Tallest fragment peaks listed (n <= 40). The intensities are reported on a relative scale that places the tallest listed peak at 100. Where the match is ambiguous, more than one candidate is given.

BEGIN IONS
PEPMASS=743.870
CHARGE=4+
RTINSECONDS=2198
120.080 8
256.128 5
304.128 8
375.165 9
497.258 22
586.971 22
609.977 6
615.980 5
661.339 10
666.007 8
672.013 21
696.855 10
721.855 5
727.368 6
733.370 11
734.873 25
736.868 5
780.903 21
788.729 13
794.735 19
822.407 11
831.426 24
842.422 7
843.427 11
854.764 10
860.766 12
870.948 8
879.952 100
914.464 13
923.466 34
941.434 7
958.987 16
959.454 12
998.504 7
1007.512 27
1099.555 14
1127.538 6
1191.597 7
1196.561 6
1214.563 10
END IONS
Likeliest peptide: FSSAPTPSPSPASPTAPAGSATSHVH(+15.99)RPTR
P(correct): 20%
Runners-up: FSSAPTPSPSPASPTAPAGSATSH(+15.99)VHRPTR (20%); none of these (60%)
The site of the modification is ambiguous.
Identified fragments, taking the likeliest candidate: F immonium (120.080); SAP internal (256.128); b3-H2O+ (304.128); b4-H2O+ (375.165); y14+++ (497.258); y17+++ (586.971); y18+++ (615.980); y12++ (661.339); y20+++ (672.013); y13++ (696.855); y22+++ (733.370); y14-NH3++ (736.868); y15++ (780.903); y24+++ (794.735); y16++ (831.426); y26+++ (860.766); y17-H2O++ (870.948); y17++ (879.952); y18-H2O++ (914.464); y18++ (923.466); b10-H2O+ (941.434); y19++ (958.987); b10+ (959.454); y20-H2O++ (998.504); y20++ (1007.512); y22++ (1099.555); b12+ (1127.538); y24++ (1191.597); b13-H2O+ (1196.561); b13+ (1214.563)

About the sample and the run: Species listed for the study: Yarrowia lipolytica and Rhodotorula toruloides. Experimental condition: strain: IFO0880; material: cells; method: label-free data-dependent acquisition, Orbitrap Fusion Lumos. Enzyme used for proteolysis: trypsin. Frag. method: HCD.